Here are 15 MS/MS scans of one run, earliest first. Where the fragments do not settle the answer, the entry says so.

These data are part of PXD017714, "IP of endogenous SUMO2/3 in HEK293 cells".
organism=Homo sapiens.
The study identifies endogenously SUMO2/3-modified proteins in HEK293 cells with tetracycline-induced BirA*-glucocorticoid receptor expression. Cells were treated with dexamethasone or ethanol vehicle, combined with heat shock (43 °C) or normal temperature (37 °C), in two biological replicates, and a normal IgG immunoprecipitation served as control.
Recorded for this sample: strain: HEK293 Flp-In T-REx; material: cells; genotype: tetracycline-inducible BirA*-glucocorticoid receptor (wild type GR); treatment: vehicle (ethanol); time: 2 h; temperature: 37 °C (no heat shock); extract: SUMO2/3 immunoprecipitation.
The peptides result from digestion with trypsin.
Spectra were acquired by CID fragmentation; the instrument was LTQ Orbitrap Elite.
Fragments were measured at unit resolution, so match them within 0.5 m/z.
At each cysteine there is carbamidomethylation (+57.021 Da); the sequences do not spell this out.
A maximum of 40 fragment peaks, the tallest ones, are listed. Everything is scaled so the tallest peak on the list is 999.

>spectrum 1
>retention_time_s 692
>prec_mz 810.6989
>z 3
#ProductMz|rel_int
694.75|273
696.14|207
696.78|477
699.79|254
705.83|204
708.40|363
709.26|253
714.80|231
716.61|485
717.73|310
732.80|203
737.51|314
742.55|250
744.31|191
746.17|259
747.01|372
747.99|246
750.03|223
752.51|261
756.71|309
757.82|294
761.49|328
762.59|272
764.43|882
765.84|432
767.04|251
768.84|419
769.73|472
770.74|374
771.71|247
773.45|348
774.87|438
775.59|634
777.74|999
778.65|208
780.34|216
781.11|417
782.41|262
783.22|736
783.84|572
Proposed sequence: unknown

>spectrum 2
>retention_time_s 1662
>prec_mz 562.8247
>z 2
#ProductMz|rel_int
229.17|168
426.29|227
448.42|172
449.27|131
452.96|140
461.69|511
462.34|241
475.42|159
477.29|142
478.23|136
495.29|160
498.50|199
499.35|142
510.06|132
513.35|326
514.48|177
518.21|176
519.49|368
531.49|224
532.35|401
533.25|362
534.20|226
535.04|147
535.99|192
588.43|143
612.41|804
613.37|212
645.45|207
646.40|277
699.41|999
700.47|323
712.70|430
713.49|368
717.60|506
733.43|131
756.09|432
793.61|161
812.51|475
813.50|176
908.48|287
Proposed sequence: SPQLSPQLVR (confidence 80%)
Labelled peaks:
426.29 b4
495.29 b5-H2O
513.35 b5
519.49 y9^2
612.41 y5
613.37 y5 13C
699.41 y6
700.47 y6 13C
812.51 y7
813.50 y7 13C

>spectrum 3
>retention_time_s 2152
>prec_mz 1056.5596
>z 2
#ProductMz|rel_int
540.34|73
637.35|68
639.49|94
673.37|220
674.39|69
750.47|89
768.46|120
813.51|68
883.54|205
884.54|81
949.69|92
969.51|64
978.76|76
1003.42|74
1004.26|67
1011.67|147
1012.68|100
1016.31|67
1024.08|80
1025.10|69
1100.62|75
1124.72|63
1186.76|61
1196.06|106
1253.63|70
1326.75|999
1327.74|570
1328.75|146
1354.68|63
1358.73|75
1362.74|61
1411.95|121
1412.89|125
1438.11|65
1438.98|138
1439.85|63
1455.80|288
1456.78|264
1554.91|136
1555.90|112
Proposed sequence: SIEEQLGTEIKPIPSNIDK isolated at M+1 (confidence 80%); else SIEEQ[Deamidated]LGTEIKPIPSNIDK (confidence 10%)
Protein match: Probable ATP-dependent RNA helicase DDX6 (DDX6, P26196)
Labelled peaks (first sequence):
673.37 y6
674.39 y6 13C
768.46 y7-H2O or b14^2
883.54 y8
884.54 y8 13C
969.51 b9-H2O
1011.67 y9
1012.68 y9 13C
1100.62 b10
1124.72 y10
1253.63 y11
1411.95 y13
1412.89 y13 13C
1438.98 b13
1439.85 b13 13C

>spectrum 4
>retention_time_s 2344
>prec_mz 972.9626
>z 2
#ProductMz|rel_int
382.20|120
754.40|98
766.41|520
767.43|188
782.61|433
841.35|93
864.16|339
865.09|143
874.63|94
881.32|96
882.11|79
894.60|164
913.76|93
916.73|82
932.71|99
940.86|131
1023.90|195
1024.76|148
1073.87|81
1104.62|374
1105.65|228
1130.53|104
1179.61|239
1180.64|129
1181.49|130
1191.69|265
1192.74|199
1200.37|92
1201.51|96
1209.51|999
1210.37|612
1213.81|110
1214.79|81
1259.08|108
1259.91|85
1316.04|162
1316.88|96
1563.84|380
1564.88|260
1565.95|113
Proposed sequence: M[Oxidation]AYPFQSPLGAPSGSFSGK (confidence 90%)
Modifications: oxidation on M1 | Precursor mass error: +1.0 ppm | Explained intensity: 50% | Bond coverage: 6 of 18 | Protein match: Prospero homeobox protein 1 (PROX1, Q92786)
Labelled peaks:
382.20 b3
754.40 b6
766.41 y8
767.43 y8 13C
782.61 y16^2
841.35 b7
864.16 y17^2
894.60 y10
1104.62 y12
1105.65 y12 13C
1179.61 b11
1180.64 b11 13C
1191.69 y13
1192.74 y13 13C
1563.84 y16
1564.88 y16 13C

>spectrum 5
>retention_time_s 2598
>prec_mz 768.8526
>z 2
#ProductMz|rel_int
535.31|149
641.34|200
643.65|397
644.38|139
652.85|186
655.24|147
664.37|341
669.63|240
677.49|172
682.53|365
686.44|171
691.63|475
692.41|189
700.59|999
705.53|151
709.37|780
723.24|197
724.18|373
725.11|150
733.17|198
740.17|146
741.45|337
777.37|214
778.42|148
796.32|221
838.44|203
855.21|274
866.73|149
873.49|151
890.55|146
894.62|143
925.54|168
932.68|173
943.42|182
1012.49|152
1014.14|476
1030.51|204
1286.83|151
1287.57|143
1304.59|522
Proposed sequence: AFNSSSFNSNTFLT (confidence 90%)
Modifications: none | Precursor mass error: +0.9 ppm | Explained intensity: 32% | Bond coverage: 5 of 13 | Protein match: Ran GTPase-activating protein 1 (RANGAP1, P46060)
Labelled peaks:
664.37 y6-H2O
682.53 y6
723.24 b7-H2O
741.45 b7
796.32 y7
838.44 b8-NH3
855.21 b8
925.54 y8-H2O or b9-NH3
943.42 y8
1012.49 y9-H2O
1030.51 y9
1287.57 b12-NH3
1304.59 b12

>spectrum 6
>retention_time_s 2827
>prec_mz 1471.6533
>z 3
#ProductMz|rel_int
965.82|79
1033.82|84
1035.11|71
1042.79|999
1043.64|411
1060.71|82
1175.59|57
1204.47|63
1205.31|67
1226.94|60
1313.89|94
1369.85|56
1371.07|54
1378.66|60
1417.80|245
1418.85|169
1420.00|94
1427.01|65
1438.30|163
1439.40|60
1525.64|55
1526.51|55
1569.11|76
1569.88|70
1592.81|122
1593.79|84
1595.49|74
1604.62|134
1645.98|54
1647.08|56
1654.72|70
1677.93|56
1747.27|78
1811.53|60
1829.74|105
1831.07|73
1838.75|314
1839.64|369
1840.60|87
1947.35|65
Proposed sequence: EM[Oxidation]EDSQPSGQVASFFEAEQVDPGHFLDN[Deamidated]KDQEEALSLDR isolated at M+1 (confidence 75%); else EM[Oxidation]EDSQPSGQVASFFEAEQ[Deamidated]VDPGHFLDNKDQEEALSLDR isolated at M+1 (confidence 15%)
Protein match: BEN domain-containing protein 3 (BEND3, Q5T5X7)
Labelled peaks (first sequence):
1060.71 y9
1175.59 y10
1204.47 b11
1205.31 y21-H2O^2
1313.89 y23^2
1378.66 y24^2
1525.64 y26^2
1569.11 y27^2
1604.62 y28^2
1829.74 y33-H2O^2
1838.75 y33^2 or b17-H2O

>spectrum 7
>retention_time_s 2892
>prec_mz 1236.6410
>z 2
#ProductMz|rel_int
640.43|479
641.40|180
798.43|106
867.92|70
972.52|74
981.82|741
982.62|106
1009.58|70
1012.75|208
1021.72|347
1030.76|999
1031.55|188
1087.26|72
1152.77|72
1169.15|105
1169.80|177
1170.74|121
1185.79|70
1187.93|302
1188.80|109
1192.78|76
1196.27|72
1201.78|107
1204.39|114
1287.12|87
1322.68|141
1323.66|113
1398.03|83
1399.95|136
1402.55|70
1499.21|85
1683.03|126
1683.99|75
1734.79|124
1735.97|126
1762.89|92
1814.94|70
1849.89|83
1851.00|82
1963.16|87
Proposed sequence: GELIPIS[Phospho]PSTEVGGSGIGTPPSVLK (confidence 70%); else GELIPISPS[Phospho]TEVGGSGIGTPPSVLK (confidence 10%)
Labelled peaks (first sequence):
640.43 y6
641.40 y6 13C
798.43 y8
981.82 y21-H3PO4^2 or y20^2
1021.72 y21-H2O^2
1030.76 y21^2
1087.26 y22^2
1152.77 y13-NH3
1169.80 y13
1170.74 y13 13C
1187.93 precursor-H3PO4^2
1204.39 b11
1398.03 y15
1683.03 y18
1683.99 y18 13C
1734.79 b19-H3PO4
1735.97 b19-H3PO4 13C
1814.94 b19-H2O
1849.89 y19
1851.00 y19 13C
1963.16 y20

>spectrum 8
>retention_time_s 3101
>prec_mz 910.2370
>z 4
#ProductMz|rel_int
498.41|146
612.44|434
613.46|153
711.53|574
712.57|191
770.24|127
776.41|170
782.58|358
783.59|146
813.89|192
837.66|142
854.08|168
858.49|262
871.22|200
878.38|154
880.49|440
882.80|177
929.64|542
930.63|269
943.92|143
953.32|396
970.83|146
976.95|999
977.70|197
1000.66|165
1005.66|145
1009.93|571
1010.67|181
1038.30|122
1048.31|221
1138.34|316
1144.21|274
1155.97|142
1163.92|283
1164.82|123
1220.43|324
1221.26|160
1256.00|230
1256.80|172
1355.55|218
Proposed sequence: VIGTLEEVHM[Oxidation]PQN[Deamidated]GINHPGITALAQAFAVNPLLR (confidence 55%); else VIGTLEEVHM[Oxidation]PQ[Deamidated]NGINHPGITALAQAFAVNPLLR (confidence 15%); else VIGTLEEVHM[Oxidation]PQNGIN[Deamidated]HPGITALAQAFAVNPLLR (confidence 10%)
Labelled peaks (first sequence):
498.41 y4
612.44 y5
711.53 y6
712.57 y6 13C
776.41 b22^3
782.58 y7
783.59 y7 13C
837.66 b24^3
880.49 b25^3
929.64 y8
930.63 y8 13C
943.92 b17^2
976.95 b28^3
1000.66 y9
1009.93 b29^3
1163.92 b22^2
1220.43 b23^2
1256.00 b24^2
1355.55 b26^2

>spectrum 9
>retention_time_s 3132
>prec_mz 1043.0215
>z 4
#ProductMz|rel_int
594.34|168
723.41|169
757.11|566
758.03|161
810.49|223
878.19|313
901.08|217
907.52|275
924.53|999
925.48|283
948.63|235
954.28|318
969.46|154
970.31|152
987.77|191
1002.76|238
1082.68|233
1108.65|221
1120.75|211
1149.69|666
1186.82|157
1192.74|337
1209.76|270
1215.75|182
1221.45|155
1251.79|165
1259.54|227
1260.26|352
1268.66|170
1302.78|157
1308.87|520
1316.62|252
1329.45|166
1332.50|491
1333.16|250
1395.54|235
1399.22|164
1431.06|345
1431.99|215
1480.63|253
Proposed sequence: AALPSHVVTM[Oxidation]LDNFPTNLHPMSQLSAAVTALNSESNFAR isolated at M+1 (confidence 65%); else AALPSHVVTM[Oxidation]LDNFPTNLHPMSQ[Deamidated]LSAAVTALNSESNFAR (confidence 10%); else AALPSHVVTM[Oxidation]LDNFPTN[Deamidated]LHPMSQLSAAVTALNSESNFAR (confidence 10%)
Labelled peaks (first sequence):
594.34 y5
723.41 y6
757.11 b14^2
810.49 y7
878.19 b24^3
907.52 y8-NH3
924.53 y8
925.48 y8 13C
954.28 b27^3
1108.65 y10
1149.69 b33^3
1192.74 b34^3 or y11-NH3
1209.76 y11
1251.79 b12
1259.54 b36^3 or b23^2
1308.87 y12
1316.62 b24^2
1395.54 b26^2
1431.06 b27^2
1480.63 b28^2

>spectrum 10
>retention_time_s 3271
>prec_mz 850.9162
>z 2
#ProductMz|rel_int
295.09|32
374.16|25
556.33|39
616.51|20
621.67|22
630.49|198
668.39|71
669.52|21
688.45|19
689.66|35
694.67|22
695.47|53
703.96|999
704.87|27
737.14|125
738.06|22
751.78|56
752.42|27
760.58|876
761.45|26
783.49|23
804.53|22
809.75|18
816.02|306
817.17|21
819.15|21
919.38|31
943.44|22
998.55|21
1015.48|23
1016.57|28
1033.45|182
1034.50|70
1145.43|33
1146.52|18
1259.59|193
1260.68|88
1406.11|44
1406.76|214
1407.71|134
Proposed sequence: VPYPVFESNPEFLY (confidence 90%)
Modifications: none | Precursor mass error: +2.6 ppm | Explained intensity: 29% | Bond coverage: 6 of 13 | Protein match: General transcription factor II-I (GTF2I, P78347)
Labelled peaks:
295.09 y2
556.33 b5
668.39 y5
669.52 y5 13C
804.53 a7
919.38 b8
998.55 y8
1015.48 b9-H2O
1016.57 b9-NH3
1033.45 b9
1034.50 b9 13C
1145.43 y9
1146.52 y9 13C
1259.59 b11
1260.68 b11 13C
1406.76 b12
1407.71 b12 13C

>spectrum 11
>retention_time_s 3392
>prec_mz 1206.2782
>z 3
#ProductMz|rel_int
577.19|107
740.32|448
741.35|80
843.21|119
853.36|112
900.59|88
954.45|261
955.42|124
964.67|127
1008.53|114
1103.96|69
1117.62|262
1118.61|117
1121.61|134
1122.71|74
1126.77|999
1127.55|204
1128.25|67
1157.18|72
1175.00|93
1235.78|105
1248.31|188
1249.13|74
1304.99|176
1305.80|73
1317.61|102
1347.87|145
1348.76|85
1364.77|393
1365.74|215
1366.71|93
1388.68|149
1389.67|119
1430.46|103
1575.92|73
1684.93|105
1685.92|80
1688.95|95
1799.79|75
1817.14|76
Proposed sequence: QILLGIQELLNEPNIQDPAQAEAYTIYCQNR isolated at M+1 (confidence 90%)
Modifications: only the fixed ones | Explained intensity: 81% | Bond coverage: 14 of 30 | Protein match: SUMO-conjugating enzyme UBC9 (UBE2I, P63279)
Labelled peaks:
577.19 y4
740.32 y5
741.35 y5 13C
843.21 y14^2
853.36 y6
900.59 y15^2
954.45 y7
955.42 y7 13C
964.67 y16^2
1008.53 b9
1117.62 y8 or y19-H2O^2
1121.61 b10
1122.71 b10 13C
1126.77 y19^2
1235.78 b11
1248.31 y21^2
1304.99 y22^2
1317.61 y10
1364.77 b12
1365.74 b12 13C
1388.68 y11
1389.67 y11 13C
1575.92 b14
1684.93 y14
1685.92 y14 13C
1688.95 b15
1799.79 y15
1817.14 b16

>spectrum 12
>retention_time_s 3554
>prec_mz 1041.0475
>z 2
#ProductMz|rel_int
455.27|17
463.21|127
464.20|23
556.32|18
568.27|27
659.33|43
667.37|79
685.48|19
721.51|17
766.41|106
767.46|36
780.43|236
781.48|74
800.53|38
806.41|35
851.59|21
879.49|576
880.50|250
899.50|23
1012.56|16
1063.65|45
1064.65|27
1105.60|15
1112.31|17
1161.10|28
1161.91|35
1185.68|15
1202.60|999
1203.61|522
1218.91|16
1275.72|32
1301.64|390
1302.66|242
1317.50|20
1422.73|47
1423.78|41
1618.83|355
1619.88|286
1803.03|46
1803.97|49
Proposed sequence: IPLDELVVPSPDFPVPSPY (confidence 99%)
Modifications: none | Precursor mass error: +1.7 ppm | Explained intensity: 90% | Bond coverage: 8 of 18 | Protein match: BEN domain-containing protein 3 (BEND3, Q5T5X7)
Labelled peaks:
463.21 y4
464.20 y4 13C
568.27 b5
659.33 y6
780.43 b7
781.48 b7 13C
806.41 y7
851.59 a8
879.49 b8
880.50 b8 13C
1063.65 b10
1064.65 b10 13C
1202.60 y11
1203.61 y11 13C
1275.72 b12
1301.64 y12
1302.66 y12 13C
1422.73 b13
1423.78 b13 13C
1618.83 b15
1619.88 b15 13C
1803.03 b17
1803.97 b17 13C

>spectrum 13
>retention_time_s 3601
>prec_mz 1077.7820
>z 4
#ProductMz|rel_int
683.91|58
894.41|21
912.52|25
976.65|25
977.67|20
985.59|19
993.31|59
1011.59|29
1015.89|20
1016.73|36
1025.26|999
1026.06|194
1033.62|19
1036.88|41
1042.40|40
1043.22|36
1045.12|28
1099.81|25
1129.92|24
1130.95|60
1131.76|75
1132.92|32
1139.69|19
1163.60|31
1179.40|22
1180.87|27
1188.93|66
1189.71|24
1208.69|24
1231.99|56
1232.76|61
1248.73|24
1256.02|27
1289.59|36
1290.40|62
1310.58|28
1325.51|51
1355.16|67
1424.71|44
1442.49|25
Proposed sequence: GSTPEAAAQVVQWVSFADSDIVPPASTWVFPTLGIM[Oxidation]HHNK isolated at M+1 (confidence 45%); else GSTPEAAAQVVQ[Deamidated]WVSFADSDIVPPASTWVFPTLGIM[Oxidation]HHNK (confidence 15%); else GSTPEAAAQVVQWVSFADSDIVPPASTWVFPTLGIM[Oxidation]HHN[Deamidated]K (confidence 10%)
Labelled peaks (first sequence):
894.41 b10-H2O
912.52 b10
1011.59 b11
1025.26 y18^2
1139.69 b12
1163.60 y10
1289.59 y23^2
1310.58 y11
1424.71 b14
1442.49 y26^2

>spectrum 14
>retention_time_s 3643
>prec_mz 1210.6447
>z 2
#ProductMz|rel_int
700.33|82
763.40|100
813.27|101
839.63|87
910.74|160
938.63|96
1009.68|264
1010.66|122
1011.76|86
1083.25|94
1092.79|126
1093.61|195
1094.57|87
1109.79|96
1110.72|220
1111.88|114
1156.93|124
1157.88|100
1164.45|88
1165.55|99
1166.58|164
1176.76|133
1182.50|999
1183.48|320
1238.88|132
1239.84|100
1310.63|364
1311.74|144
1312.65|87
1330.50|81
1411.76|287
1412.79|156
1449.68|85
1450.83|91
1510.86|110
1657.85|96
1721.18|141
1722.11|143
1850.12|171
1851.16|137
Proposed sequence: ALAPLLLAFVTKPNSALESCSFA (confidence 99%)
Modifications: only the fixed ones | Precursor mass error: -3.0 ppm | Explained intensity: 81% | Bond coverage: 10 of 22 | Protein match: Ran GTPase-activating protein 1 (RANGAP1, P46060)
Labelled peaks:
700.33 y6
763.40 b8
813.27 y7
910.74 b9
1009.68 b10
1010.66 b10 13C
1083.25 y20^2
1092.79 b11-H2O or b21^2
1109.79 y21-H2O^2
1110.72 b11
1111.88 b11 13C
1164.45 y11-H2O
1165.55 y11-NH3
1182.50 y11
1183.48 y11 13C
1238.88 b12
1239.84 b12 13C
1310.63 y12
1311.74 y12 13C
1411.76 y13
1412.79 y13 13C
1449.68 b14
1450.83 b14 13C
1510.86 y14
1657.85 y15
1721.18 b17
1722.11 b17 13C
1850.12 b18
1851.16 b18 13C

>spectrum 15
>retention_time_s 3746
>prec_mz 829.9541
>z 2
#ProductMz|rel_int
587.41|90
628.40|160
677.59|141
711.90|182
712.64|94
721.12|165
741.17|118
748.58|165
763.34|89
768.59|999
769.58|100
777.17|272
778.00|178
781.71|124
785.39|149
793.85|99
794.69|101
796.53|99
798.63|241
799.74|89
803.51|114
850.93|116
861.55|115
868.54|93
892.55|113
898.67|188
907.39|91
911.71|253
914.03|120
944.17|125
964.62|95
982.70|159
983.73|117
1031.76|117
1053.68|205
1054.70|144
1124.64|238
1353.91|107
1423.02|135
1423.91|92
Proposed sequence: DLSAAGIGLLAAATQSLS (confidence 90%)
Modifications: none | Precursor mass error: +3.0 ppm | Explained intensity: 39% | Bond coverage: 7 of 17 | Protein match: Matrin-3 (MATR3, P43243)
Labelled peaks:
628.40 b7
677.59 y7
748.58 y8
798.63 b9
799.74 b9 13C
861.55 y9
911.71 b10
964.62 b11-H2O
982.70 b11
983.73 b11 13C
1031.76 y11
1053.68 b12
1054.70 b12 13C
1124.64 b13
1353.91 b15
1423.02 b16-H2O